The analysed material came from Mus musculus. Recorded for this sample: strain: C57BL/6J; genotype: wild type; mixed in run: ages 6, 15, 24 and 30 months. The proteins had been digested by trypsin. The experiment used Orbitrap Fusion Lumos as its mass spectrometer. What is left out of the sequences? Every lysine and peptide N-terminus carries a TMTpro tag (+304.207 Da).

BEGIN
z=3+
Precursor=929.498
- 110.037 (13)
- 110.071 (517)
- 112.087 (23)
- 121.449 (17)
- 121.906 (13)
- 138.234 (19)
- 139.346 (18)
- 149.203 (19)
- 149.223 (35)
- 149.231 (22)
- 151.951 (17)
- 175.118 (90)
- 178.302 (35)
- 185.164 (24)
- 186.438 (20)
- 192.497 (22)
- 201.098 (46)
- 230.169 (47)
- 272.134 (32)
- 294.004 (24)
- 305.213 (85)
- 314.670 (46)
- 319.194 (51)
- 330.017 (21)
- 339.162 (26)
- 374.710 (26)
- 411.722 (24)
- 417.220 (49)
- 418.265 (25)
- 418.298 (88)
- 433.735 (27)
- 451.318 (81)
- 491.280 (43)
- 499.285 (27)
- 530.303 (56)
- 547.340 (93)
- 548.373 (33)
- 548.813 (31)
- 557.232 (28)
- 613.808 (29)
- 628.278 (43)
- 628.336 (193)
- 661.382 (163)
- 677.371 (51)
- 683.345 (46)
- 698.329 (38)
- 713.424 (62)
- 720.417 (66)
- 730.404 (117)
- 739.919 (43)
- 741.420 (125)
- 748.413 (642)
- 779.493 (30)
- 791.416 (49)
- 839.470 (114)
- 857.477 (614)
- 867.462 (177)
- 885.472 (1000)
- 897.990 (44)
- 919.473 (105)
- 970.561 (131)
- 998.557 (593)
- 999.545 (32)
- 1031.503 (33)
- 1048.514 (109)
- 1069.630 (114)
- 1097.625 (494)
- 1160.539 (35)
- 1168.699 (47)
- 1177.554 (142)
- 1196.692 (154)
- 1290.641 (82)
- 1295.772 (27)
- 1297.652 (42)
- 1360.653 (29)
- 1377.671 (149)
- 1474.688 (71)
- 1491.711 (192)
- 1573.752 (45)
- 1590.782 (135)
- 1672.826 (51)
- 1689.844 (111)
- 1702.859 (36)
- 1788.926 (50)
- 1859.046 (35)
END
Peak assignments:
175.12 → y1 +R
417.22 → y3 +QN
530.30 → y4 +L
677.37 → y5 +F
791.42 → y6 +N
919.47 → y7 +Q
1048.51 → y8 +E
1177.55 → y9 +E
1290.64 → y10 +L
1377.67 → y11 +S
1491.71 → y12 +N
1590.78 → y13 +V
1689.84 → y14 +V
1788.93 → y15 +V
418.30 → b1 +L
547.34 → b2 +E
661.38 → b3 +N
748.41 → b4 +S
885.47 → b5 +H
998.56 → b6 +L
1097.63 → b7 +V
1196.69 → b8 +V
1295.77 → b9 +V
272.13 → y2-NH3
1160.54 → y9-NH3
1360.65 → y11-NH3
1474.69 → y12-NH3
1573.75 → y13-NH3
1672.83 → y14-NH3
730.40 → b4-H2O
867.46 → b5-H2O
739.92 → b11-H2O++
720.42 → a4
857.48 → a5
970.56 → a6
1069.63 → a7
1168.70 → a8
110.07 → immonium H
112.09 → immonium R-NH3
305.21 → intact tag
Best match: LENSHLVVVNSLEEQNFLQNR
Confidence: confident
Mods: only the fixed ones | Elemental formula: C115[13C]7H197N33[15N]2O39 | Monoisotopic mass: 2785.4683 Da | Matched intensity: 79% | Bond coverage: 19 of 20 | Precursor neutral mass: 2785.472 Da